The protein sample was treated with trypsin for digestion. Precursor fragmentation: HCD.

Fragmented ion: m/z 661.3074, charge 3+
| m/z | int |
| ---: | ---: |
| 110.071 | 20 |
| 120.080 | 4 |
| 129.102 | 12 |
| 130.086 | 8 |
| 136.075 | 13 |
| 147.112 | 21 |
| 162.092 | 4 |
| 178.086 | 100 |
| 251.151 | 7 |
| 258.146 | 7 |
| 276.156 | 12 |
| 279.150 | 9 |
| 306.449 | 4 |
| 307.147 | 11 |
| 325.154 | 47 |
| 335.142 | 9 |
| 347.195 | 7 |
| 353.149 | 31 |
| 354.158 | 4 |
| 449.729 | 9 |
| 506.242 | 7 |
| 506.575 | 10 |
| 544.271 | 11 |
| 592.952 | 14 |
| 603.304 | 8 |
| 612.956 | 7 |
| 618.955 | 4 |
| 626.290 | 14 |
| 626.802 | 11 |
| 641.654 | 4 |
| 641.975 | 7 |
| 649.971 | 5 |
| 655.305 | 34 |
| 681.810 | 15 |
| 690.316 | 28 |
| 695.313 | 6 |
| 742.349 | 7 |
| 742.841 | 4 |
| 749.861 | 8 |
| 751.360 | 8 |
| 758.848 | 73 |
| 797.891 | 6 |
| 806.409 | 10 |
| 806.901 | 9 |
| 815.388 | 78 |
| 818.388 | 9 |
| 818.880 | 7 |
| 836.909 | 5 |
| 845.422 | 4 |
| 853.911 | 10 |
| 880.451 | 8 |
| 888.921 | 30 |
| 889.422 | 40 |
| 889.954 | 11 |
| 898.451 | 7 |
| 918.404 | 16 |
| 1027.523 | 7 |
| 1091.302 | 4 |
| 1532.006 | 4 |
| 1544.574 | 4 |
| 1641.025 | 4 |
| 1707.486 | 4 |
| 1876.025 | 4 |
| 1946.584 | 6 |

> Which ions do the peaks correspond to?
a1 (178.086) | y13++ (815.388) | y12++ (758.848) | a2 (325.154) | y14++ 13C (889.422) | p-H2O+++ (655.305) | b2 (353.149) | y14++ (888.921) | y11++ (690.316) | y1 (147.112) | Imm-H (110.071) | b14++ (918.404) | y11-NH3++ (681.810) | y10++ (626.290) | y14+++ (592.952) | Imm-Y (136.075) | y2 (276.156) | y1-H2O (129.102) | y5++ (307.147) | b2-H2O (335.142) | y7++ (449.729) | b6 (818.388) | y1-NH3 (130.086) | b4 (603.304) | y7 (898.451) | y3 (347.195) | y2-H2O (258.146) | int(LH) (251.151) | Imm-F (120.080)

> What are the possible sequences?
1) [Acetyl]-YFLHQSHEEREHAEK, almost certain, 99%